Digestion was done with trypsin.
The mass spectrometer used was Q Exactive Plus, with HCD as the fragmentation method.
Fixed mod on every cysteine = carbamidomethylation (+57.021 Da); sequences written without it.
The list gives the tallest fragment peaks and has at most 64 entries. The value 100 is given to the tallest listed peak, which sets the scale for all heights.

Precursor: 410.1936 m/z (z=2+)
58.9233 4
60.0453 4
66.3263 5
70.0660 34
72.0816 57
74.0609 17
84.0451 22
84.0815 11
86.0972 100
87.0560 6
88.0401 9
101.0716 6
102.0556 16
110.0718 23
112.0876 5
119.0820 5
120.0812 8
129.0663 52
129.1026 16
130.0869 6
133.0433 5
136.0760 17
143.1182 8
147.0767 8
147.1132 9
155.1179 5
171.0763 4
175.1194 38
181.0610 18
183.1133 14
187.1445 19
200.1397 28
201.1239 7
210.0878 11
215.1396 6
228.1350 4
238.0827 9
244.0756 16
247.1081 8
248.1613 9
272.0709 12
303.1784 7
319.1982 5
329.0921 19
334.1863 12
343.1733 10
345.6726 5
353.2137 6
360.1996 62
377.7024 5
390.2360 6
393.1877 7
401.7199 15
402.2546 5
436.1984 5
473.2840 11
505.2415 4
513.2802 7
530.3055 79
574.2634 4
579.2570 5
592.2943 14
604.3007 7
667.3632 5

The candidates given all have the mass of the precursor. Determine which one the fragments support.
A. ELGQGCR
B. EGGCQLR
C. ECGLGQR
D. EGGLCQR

Final answer: C, ECGLGQR. The number of matched b and y ions is 2 for A, 2 for B, 6 for C and 3 for D.

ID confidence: 99%
Explained peaks: Imm-E-H2O at 84.0451 | Imm-L/I at 86.0972 | Imm-Q at 101.0716 | a1 at 102.0556 | Imm-R-NH3 at 112.0876 | Imm-C(cam) at 133.0433 | y1 at 175.1194 | GLG internal at 228.1350 | b2-H2O at 272.0709 | y2 at 303.1784 | b3-H2O at 329.0921 | y3-NH3 at 343.1733 | y6^2 at 345.6726 | y3 at 360.1996 | y4 at 473.2840 | y5-NH3 at 513.2802 | y5 at 530.3055